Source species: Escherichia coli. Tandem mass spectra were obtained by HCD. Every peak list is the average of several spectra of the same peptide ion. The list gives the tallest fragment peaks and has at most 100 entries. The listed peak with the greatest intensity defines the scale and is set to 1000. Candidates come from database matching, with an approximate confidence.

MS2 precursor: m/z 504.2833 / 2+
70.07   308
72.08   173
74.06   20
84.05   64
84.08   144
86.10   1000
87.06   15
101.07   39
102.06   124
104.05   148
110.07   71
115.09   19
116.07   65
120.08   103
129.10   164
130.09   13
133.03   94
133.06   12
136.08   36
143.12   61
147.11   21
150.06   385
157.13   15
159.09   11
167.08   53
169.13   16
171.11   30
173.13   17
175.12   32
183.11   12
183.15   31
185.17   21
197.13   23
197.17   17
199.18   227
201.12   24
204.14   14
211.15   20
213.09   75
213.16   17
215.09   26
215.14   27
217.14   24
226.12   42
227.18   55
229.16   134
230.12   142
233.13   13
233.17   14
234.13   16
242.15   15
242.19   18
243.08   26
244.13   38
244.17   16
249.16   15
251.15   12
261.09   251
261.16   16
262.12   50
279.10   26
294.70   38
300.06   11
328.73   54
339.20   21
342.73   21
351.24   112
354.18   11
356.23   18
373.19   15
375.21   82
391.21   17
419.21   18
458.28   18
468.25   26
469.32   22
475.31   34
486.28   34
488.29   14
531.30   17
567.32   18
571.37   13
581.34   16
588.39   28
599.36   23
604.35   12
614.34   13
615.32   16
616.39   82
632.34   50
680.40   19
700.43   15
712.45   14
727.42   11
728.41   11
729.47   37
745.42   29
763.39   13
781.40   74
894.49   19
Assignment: LLKNFLEM
Confidence: 99%
PTMs: none; Elemental formula: C47H78N10O12S; Explained intensity: 53%; Residues the ladder does not order: K3-N4
Ions assigned: {"84.05": "Imm-E-H2O", "84.08": "Imm-K-NH3", "86.10": "Imm-L/I", "87.06": "Imm-N", "102.06": "Imm-E", "104.05": "Imm-M", "120.08": "Imm-F", "150.06": "y1", "199.18": "a2", "227.18": "b2", "233.17": "int FL-CO", "234.13": "int NF-CO", "242.19": "int LK", "261.09": "y2-H2O", "261.16": "int FL", "262.12": "int NF", "279.10": "y2", "356.23": "b6-H2O^2+", "375.21": "int NFL", "469.32": "b4", "588.39": "a5", "599.36": "b5-NH3", "616.39": "b5", "712.45": "b6-NH3", "729.47": "b6", "763.39": "y6-H2O", "781.40": "y6", "894.49": "y7"}